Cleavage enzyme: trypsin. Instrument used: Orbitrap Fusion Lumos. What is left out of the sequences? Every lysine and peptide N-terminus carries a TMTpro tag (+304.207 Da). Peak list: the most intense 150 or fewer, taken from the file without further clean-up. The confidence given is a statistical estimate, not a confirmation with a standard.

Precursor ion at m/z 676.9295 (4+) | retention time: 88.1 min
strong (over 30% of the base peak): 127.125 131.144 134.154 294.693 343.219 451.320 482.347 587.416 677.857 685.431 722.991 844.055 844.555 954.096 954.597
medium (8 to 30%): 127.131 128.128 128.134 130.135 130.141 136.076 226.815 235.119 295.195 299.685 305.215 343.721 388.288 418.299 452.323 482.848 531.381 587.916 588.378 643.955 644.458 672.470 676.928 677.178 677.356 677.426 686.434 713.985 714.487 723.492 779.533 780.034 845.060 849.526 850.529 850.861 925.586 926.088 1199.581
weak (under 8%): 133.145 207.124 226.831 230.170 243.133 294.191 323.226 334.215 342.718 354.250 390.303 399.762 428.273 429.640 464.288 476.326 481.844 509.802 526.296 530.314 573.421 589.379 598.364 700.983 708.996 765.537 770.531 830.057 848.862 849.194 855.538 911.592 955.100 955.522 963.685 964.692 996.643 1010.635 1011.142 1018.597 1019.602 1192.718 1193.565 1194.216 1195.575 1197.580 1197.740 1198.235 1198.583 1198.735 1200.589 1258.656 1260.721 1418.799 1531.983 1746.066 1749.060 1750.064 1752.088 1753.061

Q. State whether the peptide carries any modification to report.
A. No modification to report.

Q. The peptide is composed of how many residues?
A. The peptide is 16 residues long.

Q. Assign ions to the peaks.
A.
ion	m/z
y1	451.32
y2	588.38
y2²⁺	294.69
y3	685.43
y3²⁺	343.22
y4²⁺	399.76
y5	855.54
y5²⁺	428.27
y6	1018.60
y6²⁺	509.80
y8	1260.72
y10	1418.80
b1	418.30
b2	531.38
b3	963.69
b3²⁺	482.35
b5²⁺	587.42
b6²⁺	643.96
b7²⁺	672.47
b8²⁺	722.99
b9²⁺	779.53
b10²⁺	844.06
b11²⁺	925.59
b12²⁺	954.10
b13²⁺	1010.64
b8-H2O²⁺	713.99
b9-H2O²⁺	770.53
a1	390.30
parent⁴⁺	676.93
int. PH-CO	207.12
int. PH	235.12
int. LE	243.13
immonium Y	136.08
tag ion	305.22
tag reporter	127.13
tag reporter	127.13
tag reporter	128.13
tag reporter	128.13
tag reporter	130.14
tag reporter	130.14
tag reporter	131.14
tag reporter	133.15
tag reporter	134.15
y2²⁺+i	295.20
y3²⁺+i	343.72
y1+i	452.32
b3²⁺+i	482.85
b5²⁺+i	587.92
y2+i	589.38
b6²⁺+i	644.46
parent⁴⁺+i	677.18
parent⁴⁺+2i	677.43
y3+i	686.43
b8-H2O²⁺+i	714.49
b8²⁺+i	723.49
b9²⁺+i	780.03
b10²⁺+i	844.56
b10²⁺+2i	845.06
b11²⁺+i	926.09
b12²⁺+i	954.60
b12²⁺+2i	955.10
b3+i	964.69
b13²⁺+i	1011.14
y6+i	1019.60

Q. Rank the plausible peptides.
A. LIKPLLGTLEYGLPHK
Estimated confidence: high

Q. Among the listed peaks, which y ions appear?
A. y1, y2, y3, y4, y5, y6, y8 and y10.

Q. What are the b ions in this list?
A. b1, b2, b3, b5, b6, b7, b8, b9, b10, b11, b12 and b13.

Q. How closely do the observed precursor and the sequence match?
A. Taking 676.9291 as the calculated m/z, the error equals +0.6 ppm.

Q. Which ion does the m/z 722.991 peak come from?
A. The annotation at m/z 722.991 is b8²⁺, which stands for the first 8 residues (LIKPLLGT), charge 2+.